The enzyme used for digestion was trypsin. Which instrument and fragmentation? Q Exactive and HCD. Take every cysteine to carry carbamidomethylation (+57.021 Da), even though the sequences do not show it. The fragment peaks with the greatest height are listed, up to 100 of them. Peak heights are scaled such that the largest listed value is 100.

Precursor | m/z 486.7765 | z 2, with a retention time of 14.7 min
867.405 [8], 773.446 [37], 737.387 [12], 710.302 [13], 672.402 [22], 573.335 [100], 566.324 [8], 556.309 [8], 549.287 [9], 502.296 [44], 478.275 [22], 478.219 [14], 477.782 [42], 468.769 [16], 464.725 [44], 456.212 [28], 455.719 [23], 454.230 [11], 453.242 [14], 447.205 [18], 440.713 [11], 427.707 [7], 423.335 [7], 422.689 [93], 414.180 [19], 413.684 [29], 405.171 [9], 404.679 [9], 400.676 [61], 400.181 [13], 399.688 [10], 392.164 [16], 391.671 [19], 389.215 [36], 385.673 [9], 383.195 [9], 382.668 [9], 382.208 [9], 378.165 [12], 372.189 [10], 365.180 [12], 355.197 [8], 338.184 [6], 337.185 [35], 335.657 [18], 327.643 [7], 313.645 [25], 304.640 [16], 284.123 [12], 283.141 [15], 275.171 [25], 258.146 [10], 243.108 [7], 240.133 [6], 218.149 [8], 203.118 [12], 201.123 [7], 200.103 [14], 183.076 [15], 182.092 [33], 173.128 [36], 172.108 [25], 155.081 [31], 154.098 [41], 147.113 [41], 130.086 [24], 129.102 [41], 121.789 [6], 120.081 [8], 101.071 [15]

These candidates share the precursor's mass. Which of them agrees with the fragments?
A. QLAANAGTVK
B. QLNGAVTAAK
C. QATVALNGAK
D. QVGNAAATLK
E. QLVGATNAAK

Selected: C, QATVALNGAK. The counts of b and y ions that match are 1 for A, 2 for B, 9 for C, 1 for D and 2 for E.

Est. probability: 99%
Explained peaks: y(1) +K 147.113; y(2) +A 218.149; y(3) +G 275.171; y(4) +N 389.215; y(5) +L 502.296; y(6) +A 573.335; y(7) +V 672.402; y(8) +T 773.446; b(2) +QA 200.103; y(1)-18 129.102; y(1)-17 130.086; y(2)-17 201.123; y(3)-17 258.146; y(4)-17 372.189; y(6)-17 556.309; b(2)-18 182.092; b(2)-17 183.076; b(3)-18 283.141; b(3)-17 284.123; b(4)-18 382.208; b(4)-17 383.195; b(5)-18 453.242; b(5)-17 454.230; b(6)-18 566.324; b(8)-18 737.387; a(1) 101.071; a(2) 172.108; internal NGA 243.108